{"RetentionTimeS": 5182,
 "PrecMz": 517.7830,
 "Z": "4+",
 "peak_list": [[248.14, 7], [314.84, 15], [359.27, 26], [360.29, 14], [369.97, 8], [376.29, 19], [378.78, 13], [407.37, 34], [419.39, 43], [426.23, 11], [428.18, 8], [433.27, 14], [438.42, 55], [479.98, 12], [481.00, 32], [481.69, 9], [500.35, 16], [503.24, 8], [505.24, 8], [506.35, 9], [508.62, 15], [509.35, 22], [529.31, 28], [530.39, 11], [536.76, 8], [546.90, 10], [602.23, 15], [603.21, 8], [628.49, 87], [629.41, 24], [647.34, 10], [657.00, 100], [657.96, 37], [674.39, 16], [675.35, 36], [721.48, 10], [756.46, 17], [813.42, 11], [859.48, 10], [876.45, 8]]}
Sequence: (tmt)-AVEVQGPSLESGDHGK(tmt) [high]
Monoisotopic mass: 2067.1002 Da; Precursor mass error: +1.3 ppm; Intensity explained: 60%; Cleavages seen: 8 of 15; Residues the ladder does not order: A1-E3, P7-S8, E10-H14
Interpreted peaks: y1 at 376.29, y2 at 433.27, y7²⁺ at 479.98, y8²⁺ at 536.76, y10³⁺ at 419.39, y11²⁺ at 657.00, y11³⁺ at 438.42, y12³⁺ at 481.00, b3 at 529.31, b5 at 756.46, b6 at 813.42, b6²⁺ at 407.37, y1-NH3 at 359.27, b9-H2O²⁺ at 546.90, y10²⁺ or b4 at 628.49, b3 M+1 at 530.39

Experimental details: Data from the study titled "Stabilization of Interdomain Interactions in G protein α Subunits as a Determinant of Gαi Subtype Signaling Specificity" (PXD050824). Sampled organism(s): Homo sapiens. On-bead tryptic digestion of proximity-labeled proteins, TMT 11-plex labeling, high-pH reversed-phase fractionation into eight fractions; nanoLC C18 50 cm, Orbitrap Fusion with multinotch SPS-MS3 quantitation. Digestion enzyme: trypsin. Spectra were acquired by CID fragmentation; the instrument was Orbitrap Fusion. Fragments were measured at unit resolution, so match them within 0.5 m/z.